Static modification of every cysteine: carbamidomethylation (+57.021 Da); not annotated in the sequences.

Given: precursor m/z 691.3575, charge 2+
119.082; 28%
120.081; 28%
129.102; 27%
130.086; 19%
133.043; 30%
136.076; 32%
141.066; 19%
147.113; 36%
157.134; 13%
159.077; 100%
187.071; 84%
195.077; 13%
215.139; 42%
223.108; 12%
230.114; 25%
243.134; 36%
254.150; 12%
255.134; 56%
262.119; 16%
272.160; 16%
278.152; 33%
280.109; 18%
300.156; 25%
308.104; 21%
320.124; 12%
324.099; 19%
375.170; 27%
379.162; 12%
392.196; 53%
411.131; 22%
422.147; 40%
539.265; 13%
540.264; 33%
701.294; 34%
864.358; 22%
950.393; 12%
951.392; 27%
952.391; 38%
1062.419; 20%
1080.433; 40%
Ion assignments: 129.102 = y1-H2O, 130.086 = y1-NH3, 147.113 = y1, 230.114 = b2
Leading candidate: TQM[Oxidation]TDVLM[Oxidation]GLLK
Certainty: toss-up

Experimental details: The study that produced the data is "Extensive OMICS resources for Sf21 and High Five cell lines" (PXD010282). Species in the dataset: Spodoptera frugiperda and Trichoplusia ni. Recorded for this sample: strain: Sf21; material: cells; extract: tryptic peptides, high pH reversed-phase prefractionated; method: MaxQuant Andromeda peak list, HCD FTMS. For digestion, trypsin was used. Fragments with a clear isotope pattern were recalculated as singly charged ions.